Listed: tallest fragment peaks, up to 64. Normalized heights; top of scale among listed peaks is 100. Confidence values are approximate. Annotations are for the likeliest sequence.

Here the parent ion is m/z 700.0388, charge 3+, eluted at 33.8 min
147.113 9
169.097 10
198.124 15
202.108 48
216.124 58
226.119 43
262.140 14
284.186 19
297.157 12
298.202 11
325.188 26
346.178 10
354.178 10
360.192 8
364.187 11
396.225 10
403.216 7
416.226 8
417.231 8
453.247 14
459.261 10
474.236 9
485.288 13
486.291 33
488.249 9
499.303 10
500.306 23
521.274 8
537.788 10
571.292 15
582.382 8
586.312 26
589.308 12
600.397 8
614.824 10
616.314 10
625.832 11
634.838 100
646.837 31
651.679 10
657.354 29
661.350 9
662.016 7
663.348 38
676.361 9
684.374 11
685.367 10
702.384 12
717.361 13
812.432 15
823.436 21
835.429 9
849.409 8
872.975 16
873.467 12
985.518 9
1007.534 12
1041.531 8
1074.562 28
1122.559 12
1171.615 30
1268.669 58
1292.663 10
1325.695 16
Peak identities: 147.11 = y1 +K; 262.14 = y2 +D; 849.41 = y7; 1074.56 = y9 +PK; 537.79 = y9²⁺; 1171.62 = y10 +P; 586.31 = y10²⁺; 1268.67 = y11 +P; 634.84 = y11²⁺; 823.44 = y14²⁺ +YTI; 872.98 = y15²⁺ +V; 985.52 = y17²⁺ +PQ; 657.35 = y17³⁺; 226.12 = b2 +(+57.02)-AP; 354.18 = b3 +Q; 453.25 = b4 +V; 616.31 = b5 +Y; 717.36 = b6 +T; 625.83 = y11-H2O²⁺; 812.43 = b7-H2O; 198.12 = a2; 325.19 = int. PQV; 346.18 = int. VYT-H2O; 364.19 = int. VYT; 488.25 = int. PQVY; 702.38 = int. PQVYTI
Proposed sequence: (+57.02)-APQVYTIPPPKEQMAKDK (80%)
Neutral mass: 2097.095 Da

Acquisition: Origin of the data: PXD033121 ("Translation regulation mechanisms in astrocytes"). Organism of origin: Mus musculus. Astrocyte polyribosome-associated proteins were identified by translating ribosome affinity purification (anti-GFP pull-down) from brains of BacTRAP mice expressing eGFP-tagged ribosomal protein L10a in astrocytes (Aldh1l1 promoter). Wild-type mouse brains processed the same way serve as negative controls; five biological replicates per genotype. The peptides come from proteins digested with trypsin. Fragmentation was carried out by HCD, with Q Exactive HF as the instrument.